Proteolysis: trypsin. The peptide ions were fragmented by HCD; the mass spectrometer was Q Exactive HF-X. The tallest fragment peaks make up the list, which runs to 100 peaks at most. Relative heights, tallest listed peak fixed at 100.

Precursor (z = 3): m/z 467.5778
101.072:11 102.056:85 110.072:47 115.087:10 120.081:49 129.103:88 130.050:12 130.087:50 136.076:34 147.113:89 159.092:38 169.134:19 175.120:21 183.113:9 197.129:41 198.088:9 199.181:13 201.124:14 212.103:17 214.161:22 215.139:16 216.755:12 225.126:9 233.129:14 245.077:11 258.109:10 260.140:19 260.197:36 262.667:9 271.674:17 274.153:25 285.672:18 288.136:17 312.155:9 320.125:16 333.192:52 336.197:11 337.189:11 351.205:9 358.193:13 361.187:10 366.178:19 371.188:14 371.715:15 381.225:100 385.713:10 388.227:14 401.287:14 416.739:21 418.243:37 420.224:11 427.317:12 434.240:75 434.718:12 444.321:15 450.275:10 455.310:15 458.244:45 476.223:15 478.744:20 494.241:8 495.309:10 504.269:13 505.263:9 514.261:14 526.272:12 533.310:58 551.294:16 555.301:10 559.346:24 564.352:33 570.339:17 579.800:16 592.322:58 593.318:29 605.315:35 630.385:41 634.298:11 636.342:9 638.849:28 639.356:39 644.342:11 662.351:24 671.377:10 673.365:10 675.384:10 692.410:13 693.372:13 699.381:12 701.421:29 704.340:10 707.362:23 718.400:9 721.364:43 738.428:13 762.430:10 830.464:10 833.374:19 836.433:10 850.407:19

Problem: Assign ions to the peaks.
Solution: y1 +K (147.113), y2 +W (333.192), y3 +T (434.240), y4 +V (533.310), y5 +E (662.351), y9++ (579.800), y10++ +L (636.342), y1-H2O (129.103), y1-NH3 (130.087), y5-H2O (644.342), b2-H2O (225.126), b3-H2O (381.225), b5-H2O (592.322), b6-H2O (721.364), b6-H2O++ (361.187), b7-H2O (850.407), a1 (102.056), a2 (215.139), imm. W (159.092)

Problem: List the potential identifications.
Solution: ELRPNEEVTWK
Probability: 99%
Likely also present: RKAVDEAADALLK, 3+, precursor 467.27. Ions: y2 (260.197), y4 (444.321), b4 (455.310), y5 (559.346), b5 (570.339), y6 (630.385), b6 (699.381), y7 (701.421), y8 (830.464)